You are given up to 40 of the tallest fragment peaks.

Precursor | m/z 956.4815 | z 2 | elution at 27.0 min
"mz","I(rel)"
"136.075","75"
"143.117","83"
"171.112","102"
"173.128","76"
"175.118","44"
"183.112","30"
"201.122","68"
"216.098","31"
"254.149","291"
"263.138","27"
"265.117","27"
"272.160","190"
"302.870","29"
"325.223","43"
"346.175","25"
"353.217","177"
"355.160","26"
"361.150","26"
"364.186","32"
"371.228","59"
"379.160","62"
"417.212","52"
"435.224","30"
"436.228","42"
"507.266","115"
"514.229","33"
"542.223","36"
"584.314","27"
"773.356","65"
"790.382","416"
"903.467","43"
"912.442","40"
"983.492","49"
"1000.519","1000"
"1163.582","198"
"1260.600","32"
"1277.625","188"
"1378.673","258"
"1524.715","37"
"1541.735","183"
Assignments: 1000.519 y9 | 790.382 y7 | 254.149 b3-H2O | 1378.673 y12 | 1163.582 y10 | 272.160 b3 | 1277.625 y11 | 1541.735 y13 | 353.217 b4-H2O | 507.266 y4 | 171.112 b2 | 143.117 a2 | 173.128 int(VT-CO) | 136.075 imm(Y) | 201.122 int(VT) | 773.356 y7-NH3 | 379.160 int(YTN) | 371.228 b4 | 983.492 y9-NH3 | 175.118 y1 | 903.467 y8 | 436.228 y3 | 912.442 b8 | 1524.715 y13-NH3 | 542.223 int(YTNY) | 364.186 int(TVY) | 1260.600 y11-NH3 | 216.098 int(TN) | 183.112 int(VT-H2O) | 263.138 int(VY) | 265.117 int(YT) | 355.160 int(PGEA) | 361.150 int(YTN-H2O) | 346.175 int(TVY-H2O)
Sequences that fit:
1) AVTVYTNYPLPGEAFNR, near certain
Formula: C88H130N22O26
Theoretical neutral mass: 1910.9527 Da
Precursor mass error: -2.2 ppm
Explained intensity: 95%
Source protein: Glycogen debranching enzyme (Agl, F8VPN4)
Stretches of unproven order: A1-V2, P11-E13, F15-N16

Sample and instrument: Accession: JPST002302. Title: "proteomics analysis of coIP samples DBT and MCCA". organism=Mus musculus. Sample conditions: treatment: anti-MCCA antibody pull-down. Protease for the digest: trypsin. Acquired on Q Exactive with HCD.